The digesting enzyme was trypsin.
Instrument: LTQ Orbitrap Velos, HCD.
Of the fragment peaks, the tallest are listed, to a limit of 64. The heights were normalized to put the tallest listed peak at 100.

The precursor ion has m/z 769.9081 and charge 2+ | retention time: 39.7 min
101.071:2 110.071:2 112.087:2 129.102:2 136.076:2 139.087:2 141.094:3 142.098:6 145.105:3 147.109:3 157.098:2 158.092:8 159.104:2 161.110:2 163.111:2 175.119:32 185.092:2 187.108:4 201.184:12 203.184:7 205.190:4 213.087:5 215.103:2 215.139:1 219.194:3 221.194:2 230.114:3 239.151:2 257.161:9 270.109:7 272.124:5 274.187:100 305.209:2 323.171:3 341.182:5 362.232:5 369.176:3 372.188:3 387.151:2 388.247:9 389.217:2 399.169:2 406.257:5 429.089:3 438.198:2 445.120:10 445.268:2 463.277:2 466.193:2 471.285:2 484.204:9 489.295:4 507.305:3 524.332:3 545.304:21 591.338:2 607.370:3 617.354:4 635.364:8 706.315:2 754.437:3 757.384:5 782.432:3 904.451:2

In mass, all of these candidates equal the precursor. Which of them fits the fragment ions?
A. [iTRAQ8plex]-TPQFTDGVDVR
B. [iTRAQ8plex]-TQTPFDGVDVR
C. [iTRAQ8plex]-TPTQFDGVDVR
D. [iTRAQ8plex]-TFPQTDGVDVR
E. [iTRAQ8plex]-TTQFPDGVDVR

(E)

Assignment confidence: confident
Peak annotations:
175.119	y1
274.187	y2
389.217	y3
545.304	y5
757.384	y7
904.451	y8
406.257	b1
507.305	b2
635.364	b3
782.432	b4
158.092	y1-NH3
257.161	y2-NH3
372.188	y3-NH3
489.295	b2-H2O
617.354	b3-H2O
607.370	a3
754.437	a4
129.102	int GV-CO
157.098	int GV
185.092	int PD-CO
187.108	int VD-CO
213.087	int PD
215.103	int VD
230.114	int TQ
270.109	int PDG
272.124	int DGV
369.176	int PDGV
387.151	int DGVD
484.204	int PDGVD
101.071	imm(Q)
112.087	imm(R-NH3)
305.209	cleaved tag